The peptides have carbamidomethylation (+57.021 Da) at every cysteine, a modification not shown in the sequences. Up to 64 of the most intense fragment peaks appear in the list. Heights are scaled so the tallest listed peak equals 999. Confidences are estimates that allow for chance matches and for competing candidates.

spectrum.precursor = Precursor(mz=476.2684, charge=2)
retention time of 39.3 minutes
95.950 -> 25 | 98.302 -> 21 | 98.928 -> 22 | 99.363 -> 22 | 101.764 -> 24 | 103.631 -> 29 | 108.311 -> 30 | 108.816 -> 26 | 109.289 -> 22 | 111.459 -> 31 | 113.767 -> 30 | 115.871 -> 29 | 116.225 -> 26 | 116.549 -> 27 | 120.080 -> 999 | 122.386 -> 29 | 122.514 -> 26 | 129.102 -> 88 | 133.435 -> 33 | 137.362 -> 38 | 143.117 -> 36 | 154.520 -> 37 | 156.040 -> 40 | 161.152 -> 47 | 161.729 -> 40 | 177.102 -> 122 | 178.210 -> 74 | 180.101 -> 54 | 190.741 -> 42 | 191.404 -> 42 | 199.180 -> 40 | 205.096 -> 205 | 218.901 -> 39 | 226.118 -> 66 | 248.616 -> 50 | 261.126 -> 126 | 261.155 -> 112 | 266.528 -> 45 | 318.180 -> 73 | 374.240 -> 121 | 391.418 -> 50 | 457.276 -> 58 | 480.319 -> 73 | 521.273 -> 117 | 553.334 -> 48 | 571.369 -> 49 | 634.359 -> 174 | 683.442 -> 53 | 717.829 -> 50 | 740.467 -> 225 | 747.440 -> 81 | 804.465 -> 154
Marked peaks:
ion	m/z
imm F	120.080
y1-H2O	129.102
a2	177.102
b2	205.096
int. LM(+15.99)	261.126
y2	261.155
b3	318.180
y3	374.240
y4-CH4SO	457.276
y4	521.273
y5	634.359
y6-CH4SO	683.442
y7-CH4SO	740.467
y6	747.440
y7	804.465
Match: FGLLM(+15.99)LNK
Conf.: 99%
Elemental formula: C44H74N10O11S; Error: -3.9 ppm; Share of listed intensity explained: 66%; Bonds covered: 6 of 7; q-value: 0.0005

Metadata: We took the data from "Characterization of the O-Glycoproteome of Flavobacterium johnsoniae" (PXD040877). Sample from Flavobacterium johnsoniae UW101. Sample details: strain: UW101; extract: SDS-PAGE gel bands, trypsin digest. The digesting enzyme was trypsin. The instrument in this experiment was Orbitrap Fusion Lumos.